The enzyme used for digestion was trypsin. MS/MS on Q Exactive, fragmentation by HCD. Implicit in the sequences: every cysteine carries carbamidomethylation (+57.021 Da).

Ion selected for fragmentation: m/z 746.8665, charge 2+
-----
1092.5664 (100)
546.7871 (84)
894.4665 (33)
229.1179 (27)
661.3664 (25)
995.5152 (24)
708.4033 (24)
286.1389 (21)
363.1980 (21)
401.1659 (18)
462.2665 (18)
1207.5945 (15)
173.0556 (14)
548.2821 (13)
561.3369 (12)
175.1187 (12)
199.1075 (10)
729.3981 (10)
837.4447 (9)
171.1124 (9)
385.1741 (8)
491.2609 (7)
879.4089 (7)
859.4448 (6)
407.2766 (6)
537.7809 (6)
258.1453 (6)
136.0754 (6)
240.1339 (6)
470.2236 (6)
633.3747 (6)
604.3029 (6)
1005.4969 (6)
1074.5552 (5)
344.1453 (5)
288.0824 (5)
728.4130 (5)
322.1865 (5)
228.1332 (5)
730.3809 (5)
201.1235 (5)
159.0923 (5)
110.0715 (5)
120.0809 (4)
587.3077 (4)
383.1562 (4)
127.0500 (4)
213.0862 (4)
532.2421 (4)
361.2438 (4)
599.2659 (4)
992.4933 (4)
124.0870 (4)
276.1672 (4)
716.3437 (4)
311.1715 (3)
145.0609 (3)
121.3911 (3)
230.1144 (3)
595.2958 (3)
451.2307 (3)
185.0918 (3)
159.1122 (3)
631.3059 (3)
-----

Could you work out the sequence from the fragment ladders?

The precursor has m/z 746.8665 and charge 2+, which gives a neutral mass of 1491.718 Da.

y series | from C-terminus | start H2O + H+ (19.018):
y1 175.1187: +156.1009 = R
y2 276.1672: +101.0485 = T
y3 363.1980: +87.0308 = S
y4 462.2665: +99.0685 = V
y5 561.3369: +99.0704 = V
y6 708.4033: +147.0664 = F
y7 837.4447: +129.0414 = E
y8 894.4665: +57.0218 = G
y9 995.5152: +101.0487 = T
y10 1092.5664: +97.0512 = P
y11 1207.5945: +115.0281 = D
From the final y ion to the whole peptide (MH+): 285.13 = tentatively E + R, or V + W, order unknown

For the b series, read from the N-terminus and start from a proton (1.007):
b2 173.0556: +172.0483 = tentatively D + G, order unknown
b3 286.1389: +113.0833 = L/I
b4 401.1659: +115.0270 = D
b6 599.2659: +198.1000 = tentatively P + T, order unknown

What the steps support is <172.0483>LDPTGEFVVSTR; they leave the rest open. Any L could be I.

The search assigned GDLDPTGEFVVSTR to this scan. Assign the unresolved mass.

- GD: calculated 172.048, observed 172.0483
Total: 1491.721 Da calculated, 1491.718 Da from the precursor.

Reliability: very high
Peaks accounted for: y(10) 1092.5664, y(10)²⁺ 546.7871, y(8) 894.4665, int DL 229.1179, y(9) 995.5152, y(6) 708.4033, b(3) 286.1389, y(3) 363.1980, b(4) 401.1659, y(4) 462.2665, y(11) 1207.5945, b(2) 173.0556, y(5) 561.3369, y(1) 175.1187, int PT 199.1075, y(7) 837.4447, int PT-CO 171.1124, int PTGE 385.1741, y(10)-H2O²⁺ 537.7809, a(3) 258.1453, y(11)²⁺ 604.3029, y(10)-H2O 1074.5552, int DLD 344.1453, int DL-CO 201.1235, immonium F 120.0809, b(4)-H2O 383.1562, int DP 213.0862, int PTGEF 532.2421, b(6) 599.2659, y(2) 276.1672, a(2) 145.0609, y(11)-H2O²⁺ 595.2958, int DP-CO 185.0918, int PTGEFV 631.3059